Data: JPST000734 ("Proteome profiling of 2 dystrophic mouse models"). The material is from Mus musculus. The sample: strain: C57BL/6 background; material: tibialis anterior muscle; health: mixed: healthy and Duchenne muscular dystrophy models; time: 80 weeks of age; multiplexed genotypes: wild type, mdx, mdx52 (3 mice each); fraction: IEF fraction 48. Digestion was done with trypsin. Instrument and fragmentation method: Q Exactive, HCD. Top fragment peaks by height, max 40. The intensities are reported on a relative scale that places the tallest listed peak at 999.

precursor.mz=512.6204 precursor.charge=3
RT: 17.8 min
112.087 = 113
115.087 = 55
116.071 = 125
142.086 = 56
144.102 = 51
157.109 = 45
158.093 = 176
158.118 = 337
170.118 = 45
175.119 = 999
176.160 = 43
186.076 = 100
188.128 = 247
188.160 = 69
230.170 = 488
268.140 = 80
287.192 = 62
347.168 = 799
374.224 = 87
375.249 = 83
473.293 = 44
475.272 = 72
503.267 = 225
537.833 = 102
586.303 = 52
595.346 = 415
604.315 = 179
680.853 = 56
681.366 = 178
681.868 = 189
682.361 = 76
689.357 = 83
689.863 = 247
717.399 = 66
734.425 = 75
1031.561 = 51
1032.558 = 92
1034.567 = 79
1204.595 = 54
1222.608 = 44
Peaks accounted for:
ion	m/z
y1 +R	175.119
y3 +GD	347.168
b1 +[TMT6plex]-G	287.192
b2 +S	374.224
b3 +E	503.267
b4 +T	604.315
b5 +L	717.399
b6^2 +K[TMT6plex]	537.833
b7^2 +D	595.346
b9^2 +GD	681.366
y1-H2O	157.109
y1-NH3	158.093
b4-H2O	586.303
a3	475.272
K[TMT6plex]D internal	473.293
imm R-NH3	112.087
cleaved tag	230.170
b9^2 isotope	681.868
What it could be:
* [TMT6plex]-GSETLK[TMT6plex]DGDR (prob. 99%)
PTMs: a TMT 6/10/11-plex tag on the N-terminus and a TMT 6/10/11-plex tag on K6
Elemental formula: C58[13C]8H112N16[15N]2O23
Precursor error: +2.4 ppm
Explained intensity: 67%
Bond coverage: 8 of 9
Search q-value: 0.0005
Protein match: Obscurin (Obscn, A2AAJ9)
Taxon: Mus musculus
Precursor neutral mass: 1534.839 Da
Stretches of unproven order: G8-D9